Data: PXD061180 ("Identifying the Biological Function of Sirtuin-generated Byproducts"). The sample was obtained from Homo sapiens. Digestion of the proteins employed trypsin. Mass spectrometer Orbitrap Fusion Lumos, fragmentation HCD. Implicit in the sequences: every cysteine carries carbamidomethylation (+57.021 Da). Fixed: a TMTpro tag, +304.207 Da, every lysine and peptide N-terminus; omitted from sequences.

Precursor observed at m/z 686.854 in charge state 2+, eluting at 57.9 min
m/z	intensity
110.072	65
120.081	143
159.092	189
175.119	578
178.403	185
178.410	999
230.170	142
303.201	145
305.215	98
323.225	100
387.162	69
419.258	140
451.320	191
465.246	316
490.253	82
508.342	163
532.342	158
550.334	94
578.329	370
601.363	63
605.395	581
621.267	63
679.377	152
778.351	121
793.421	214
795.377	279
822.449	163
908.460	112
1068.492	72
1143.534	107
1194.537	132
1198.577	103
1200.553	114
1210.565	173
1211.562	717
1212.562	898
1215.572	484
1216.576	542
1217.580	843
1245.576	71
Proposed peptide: CLPFFNDR
Probability correct: 0.98
Other candidates: n/a
Modified residues: only the fixed ones
Elemental formula: C56[13C]7H94N14[15N]2O16S
Intensity explained: 25%
Backbone bonds with an ion: 4 of 7
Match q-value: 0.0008
Protein's organism: Homo sapiens
Precursor neutral mass: 1371.693 Da
Peak assignments: {"y1": 175.119, "b2": 578.329, "b1": 465.246, "y6": 795.377, "b4": 822.449, "Imm-F": 120.081, "y6-NH3": 778.351, "y7": 908.460, "b7": 1198.577, "whole tag": 305.215, "a2": 550.334, "y3-NH3": 387.162, "int PFFND": 621.267}